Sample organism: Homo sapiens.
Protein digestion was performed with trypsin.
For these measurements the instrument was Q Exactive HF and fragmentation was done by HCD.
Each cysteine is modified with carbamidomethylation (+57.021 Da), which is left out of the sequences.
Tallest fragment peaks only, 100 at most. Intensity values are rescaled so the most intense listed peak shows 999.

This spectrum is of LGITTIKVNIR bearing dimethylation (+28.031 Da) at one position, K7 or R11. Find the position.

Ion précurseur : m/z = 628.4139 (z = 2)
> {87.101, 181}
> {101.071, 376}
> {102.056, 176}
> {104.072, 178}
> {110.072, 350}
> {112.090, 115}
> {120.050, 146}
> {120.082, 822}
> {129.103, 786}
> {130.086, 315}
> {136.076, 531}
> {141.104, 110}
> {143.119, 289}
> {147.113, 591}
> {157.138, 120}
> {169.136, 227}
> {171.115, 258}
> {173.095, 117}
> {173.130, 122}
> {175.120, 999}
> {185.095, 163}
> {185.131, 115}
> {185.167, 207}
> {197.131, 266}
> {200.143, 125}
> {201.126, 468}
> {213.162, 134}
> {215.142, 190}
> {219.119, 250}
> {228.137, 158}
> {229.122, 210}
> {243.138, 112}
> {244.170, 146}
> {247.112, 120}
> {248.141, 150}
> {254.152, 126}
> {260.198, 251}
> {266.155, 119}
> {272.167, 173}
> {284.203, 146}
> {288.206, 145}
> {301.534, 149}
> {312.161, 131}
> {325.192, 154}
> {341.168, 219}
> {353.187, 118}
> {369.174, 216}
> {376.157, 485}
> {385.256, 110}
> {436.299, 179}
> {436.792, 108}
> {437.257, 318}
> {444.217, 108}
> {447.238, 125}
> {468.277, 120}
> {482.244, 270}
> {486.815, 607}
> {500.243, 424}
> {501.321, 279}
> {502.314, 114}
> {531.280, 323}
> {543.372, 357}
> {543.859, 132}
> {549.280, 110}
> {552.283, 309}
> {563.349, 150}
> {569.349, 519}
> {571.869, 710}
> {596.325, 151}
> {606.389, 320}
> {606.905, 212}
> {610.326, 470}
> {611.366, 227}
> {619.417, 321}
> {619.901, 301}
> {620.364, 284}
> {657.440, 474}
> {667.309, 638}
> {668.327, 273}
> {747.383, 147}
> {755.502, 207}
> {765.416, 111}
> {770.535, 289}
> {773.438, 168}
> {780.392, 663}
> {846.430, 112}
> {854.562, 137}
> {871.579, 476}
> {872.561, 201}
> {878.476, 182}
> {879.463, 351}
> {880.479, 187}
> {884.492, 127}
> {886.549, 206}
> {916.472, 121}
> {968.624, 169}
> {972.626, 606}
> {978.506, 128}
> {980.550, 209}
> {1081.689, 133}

The modified site is K7, giving LGITTIK(me2)VNIR. The observation of y1 at 175.120, y4 at 501.321 and b7 at 755.502 is consistent with K7 and inconsistent with R11.

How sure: highly likely, 90%
Interpreted peaks:
y1	175.120
y2	288.206
y4	501.321
y5	657.440
y6	770.535
y7	871.579
y7^2	436.299
y8	972.626
y8^2	486.815
y10^2	571.869
b2	171.115
b3	284.203
b7	755.502
b8	854.562
b9	968.624
b10	1081.689
y10-NH3^2	563.349
b5-H2O	468.277
a2	143.119
precursor-H2O^2	619.417
precursor-NH3^2	619.901